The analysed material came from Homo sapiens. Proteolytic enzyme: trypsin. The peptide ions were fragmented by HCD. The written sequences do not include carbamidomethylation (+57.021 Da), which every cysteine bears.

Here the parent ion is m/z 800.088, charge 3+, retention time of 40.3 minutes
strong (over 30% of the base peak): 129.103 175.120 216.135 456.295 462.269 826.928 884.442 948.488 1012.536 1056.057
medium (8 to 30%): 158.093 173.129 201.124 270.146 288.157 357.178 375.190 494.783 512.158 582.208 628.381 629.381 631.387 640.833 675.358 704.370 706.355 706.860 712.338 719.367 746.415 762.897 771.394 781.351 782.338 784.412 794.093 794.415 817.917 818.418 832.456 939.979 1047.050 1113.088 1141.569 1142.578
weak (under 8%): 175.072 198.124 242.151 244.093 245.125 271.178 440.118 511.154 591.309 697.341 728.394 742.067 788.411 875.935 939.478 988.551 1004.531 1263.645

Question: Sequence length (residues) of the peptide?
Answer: It has 20 residues.

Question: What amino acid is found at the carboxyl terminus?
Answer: Arginine, written R.

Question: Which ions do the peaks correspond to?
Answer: y1 (175.120); y4 (462.269); y5 (591.309); y6 (719.367); y7 (832.456); y8 (988.551); y8++ (494.783); y10++ (640.833); y11++ (706.355); y12++ (762.897); y13++ (826.928); y14++ (884.442); y15++ (948.488); y16++ (1012.536); y17++ (1056.057); y17+++ (704.370); y18+++ (742.067); b2 (175.072); b3 (288.157); b4 (375.190); y1-NH3 (158.093); y2-NH3 (245.125); y13-H2O++ (817.917); y13-NH3++ (818.418); y14-NH3++ (875.935); y15-H2O++ (939.478); y15-NH3++ (939.979); y17-H2O++ (1047.050); b3-H2O (270.146); b4-H2O (357.178); b7-H2O (728.394); b11-H2O (1263.645); b12-NH3++ (697.341); precursor-NH3+++ (794.415); int. SI-CO (173.129); int. SK-H2O (198.124); int. SI (201.124); int. SK (216.135); int. QI (242.151); int. DQ (244.093); y11++ isotope (706.860)

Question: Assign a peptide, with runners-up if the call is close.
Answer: SSISKKDQIMYERLQESLSR
Reliability: 0.99